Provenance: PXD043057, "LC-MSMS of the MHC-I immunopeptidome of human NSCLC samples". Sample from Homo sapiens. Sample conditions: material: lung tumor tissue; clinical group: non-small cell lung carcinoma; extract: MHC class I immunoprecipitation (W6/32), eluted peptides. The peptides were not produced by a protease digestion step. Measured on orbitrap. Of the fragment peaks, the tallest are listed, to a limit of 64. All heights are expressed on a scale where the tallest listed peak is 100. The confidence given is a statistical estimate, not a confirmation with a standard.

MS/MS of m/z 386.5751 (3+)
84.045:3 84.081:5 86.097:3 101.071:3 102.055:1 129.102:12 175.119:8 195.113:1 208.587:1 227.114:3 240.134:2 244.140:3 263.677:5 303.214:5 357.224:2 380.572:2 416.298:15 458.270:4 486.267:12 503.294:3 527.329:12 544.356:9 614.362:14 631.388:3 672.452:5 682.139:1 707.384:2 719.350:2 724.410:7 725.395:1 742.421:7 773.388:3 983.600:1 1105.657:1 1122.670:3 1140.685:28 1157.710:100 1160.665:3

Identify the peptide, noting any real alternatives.
SRIEKQLKR
How sure: 99%

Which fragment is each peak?
84.045  imm(E-18)
84.081  imm(K-17)
86.097  imm(L/I)
101.071  imm(Q)
102.055  imm(E)
175.119  y1
227.114  b2-17
244.140  b2
303.214  y2
357.224  b3
380.572  p-18^3
416.298  y3
458.270  a4
486.267  b4
527.329  y4-17
544.356  y4
614.362  b5
672.452  y5
724.410  b6-18
725.395  b6-17
742.421  b6
983.600  b8
1157.710  p

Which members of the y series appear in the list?
y1, y2, y3, y4 and y5.